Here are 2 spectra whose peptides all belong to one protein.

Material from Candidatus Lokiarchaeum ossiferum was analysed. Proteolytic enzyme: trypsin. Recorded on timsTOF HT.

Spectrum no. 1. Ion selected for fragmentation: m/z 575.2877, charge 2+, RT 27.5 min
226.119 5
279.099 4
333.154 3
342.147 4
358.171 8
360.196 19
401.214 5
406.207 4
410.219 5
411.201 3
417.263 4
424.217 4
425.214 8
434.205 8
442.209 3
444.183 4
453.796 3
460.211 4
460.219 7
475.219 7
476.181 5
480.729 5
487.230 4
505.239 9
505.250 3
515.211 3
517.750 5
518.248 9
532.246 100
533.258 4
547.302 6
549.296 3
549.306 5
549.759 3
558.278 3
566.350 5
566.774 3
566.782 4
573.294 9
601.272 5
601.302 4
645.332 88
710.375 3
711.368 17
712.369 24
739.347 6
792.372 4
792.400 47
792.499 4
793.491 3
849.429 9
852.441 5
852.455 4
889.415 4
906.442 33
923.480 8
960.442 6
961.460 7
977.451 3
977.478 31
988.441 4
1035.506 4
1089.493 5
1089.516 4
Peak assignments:
360.20: y_3+
532.25: y_5+
645.33: y_6+
792.40: y_7+
906.44: y_8+
977.48: y_9+
358.17: b_4+
505.24: b_5+
889.42: y_8-NH3+
480.73: y_9-NH3++
226.12: b_3-H2O+
487.23: b_5-H2O+
601.30: b_6-NH3+
566.77: prec-NH3++
333.15: int. ANF
434.21: int. TANF
Assignment: ATANFIGDQGR
How sure: confident, 99%

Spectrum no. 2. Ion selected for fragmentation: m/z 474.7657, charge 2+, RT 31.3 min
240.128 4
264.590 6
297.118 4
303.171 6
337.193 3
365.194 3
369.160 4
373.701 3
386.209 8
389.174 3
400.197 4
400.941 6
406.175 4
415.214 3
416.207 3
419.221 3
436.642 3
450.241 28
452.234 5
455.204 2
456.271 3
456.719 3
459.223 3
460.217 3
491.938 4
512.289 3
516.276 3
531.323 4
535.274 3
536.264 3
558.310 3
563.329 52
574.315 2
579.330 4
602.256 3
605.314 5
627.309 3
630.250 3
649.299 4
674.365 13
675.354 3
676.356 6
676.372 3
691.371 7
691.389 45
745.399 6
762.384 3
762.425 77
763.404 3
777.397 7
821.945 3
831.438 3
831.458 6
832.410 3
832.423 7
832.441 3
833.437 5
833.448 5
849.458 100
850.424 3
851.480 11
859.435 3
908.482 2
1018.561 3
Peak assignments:
450.24: y_3+
563.33: y_4+
691.39: y_5+
762.43: y_6+
849.46: y_7+
674.37: y_5-NH3+
745.40: y_6-NH3+
832.42: y_7-NH3+
Assignment: VSAQIFQR
How sure: confident, 99%

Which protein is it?
dolichyl-phosphooligosaccharide-protein glycotransferase (NEF87_003538, A0ABY6HV96).

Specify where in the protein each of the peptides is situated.
VSAQIFQR (564-571), ATANFIGDQGR (816-826).

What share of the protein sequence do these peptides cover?
They account for 19 of the protein's 1313 residues (1%).